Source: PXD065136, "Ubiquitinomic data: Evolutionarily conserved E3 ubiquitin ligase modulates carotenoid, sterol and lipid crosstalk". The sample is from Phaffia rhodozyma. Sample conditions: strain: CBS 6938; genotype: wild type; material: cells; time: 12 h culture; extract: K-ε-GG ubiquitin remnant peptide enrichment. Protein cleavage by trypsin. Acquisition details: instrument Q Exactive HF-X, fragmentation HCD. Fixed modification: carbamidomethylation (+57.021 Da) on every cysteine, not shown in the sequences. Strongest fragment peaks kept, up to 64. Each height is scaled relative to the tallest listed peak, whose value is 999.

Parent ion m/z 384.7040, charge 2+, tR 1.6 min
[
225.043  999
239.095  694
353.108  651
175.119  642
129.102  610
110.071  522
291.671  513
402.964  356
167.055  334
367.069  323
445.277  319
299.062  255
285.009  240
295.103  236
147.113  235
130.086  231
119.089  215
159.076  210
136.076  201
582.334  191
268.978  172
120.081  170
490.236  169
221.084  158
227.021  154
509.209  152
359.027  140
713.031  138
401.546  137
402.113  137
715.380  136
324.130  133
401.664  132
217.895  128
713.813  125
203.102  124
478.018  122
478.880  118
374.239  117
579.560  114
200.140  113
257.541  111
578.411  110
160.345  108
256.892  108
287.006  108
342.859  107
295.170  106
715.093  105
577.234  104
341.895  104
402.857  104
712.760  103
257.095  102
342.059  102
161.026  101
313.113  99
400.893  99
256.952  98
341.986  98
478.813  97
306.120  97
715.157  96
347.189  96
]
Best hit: GEHANLK, probability 99%
Modified residues: none; Error: +1.1 ppm; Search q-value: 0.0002; Neutral mass: 767.393 Da
Fragment ions: 147.11 = y1, 374.24 = y3, 445.28 = y4, 582.33 = y5, 291.67 = y5^2, 324.13 = b3, 509.21 = b5, 129.10 = y1-H2O, 130.09 = y1-NH3, 347.19 = y6-H2O^2, 306.12 = b3-H2O, 159.08 = a2, 110.07 = imm H